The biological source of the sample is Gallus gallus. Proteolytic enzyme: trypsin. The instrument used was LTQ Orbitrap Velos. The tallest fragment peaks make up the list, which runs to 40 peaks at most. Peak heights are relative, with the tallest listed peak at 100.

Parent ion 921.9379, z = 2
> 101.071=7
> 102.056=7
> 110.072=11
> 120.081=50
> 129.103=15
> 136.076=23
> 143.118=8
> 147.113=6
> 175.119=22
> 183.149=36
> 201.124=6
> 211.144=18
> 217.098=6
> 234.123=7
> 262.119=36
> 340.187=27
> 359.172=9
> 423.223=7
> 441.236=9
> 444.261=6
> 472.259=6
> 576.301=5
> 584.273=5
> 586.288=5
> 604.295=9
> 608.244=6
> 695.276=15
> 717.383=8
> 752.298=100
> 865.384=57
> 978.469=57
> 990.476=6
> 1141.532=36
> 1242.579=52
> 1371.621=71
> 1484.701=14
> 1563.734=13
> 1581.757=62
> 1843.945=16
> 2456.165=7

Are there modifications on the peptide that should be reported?
Yes, the peptide has carbamidomethylation on C12.

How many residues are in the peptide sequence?
Peptide length = 16 residues.

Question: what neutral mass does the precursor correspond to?
With 1.00728 as the proton mass, (m/z − 1.00728) × 2 = 1841.861 Da.

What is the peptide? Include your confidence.
- FNPIETYLLGSC[Carbamidomethyl]ASDR: 0.99

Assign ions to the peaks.
imm. E	102.056
imm. F	120.081
imm. Y	136.076
y1	175.119
internal-PI-CO	183.149
internal-PI	211.144
a2	234.123
b2	262.119
internal-PIE	340.187
b3	359.172
internal-PIET	441.236
a4	444.261
b4	472.259
b5-NH3	584.273
internal-PIETY	604.295
y5	608.244
y6	695.276
internal-PIETYL	717.383
y7	752.298
y8	865.384
y9	978.469
y10	1141.532
y11	1242.579
y12	1371.621
y13	1484.701
y14	1581.757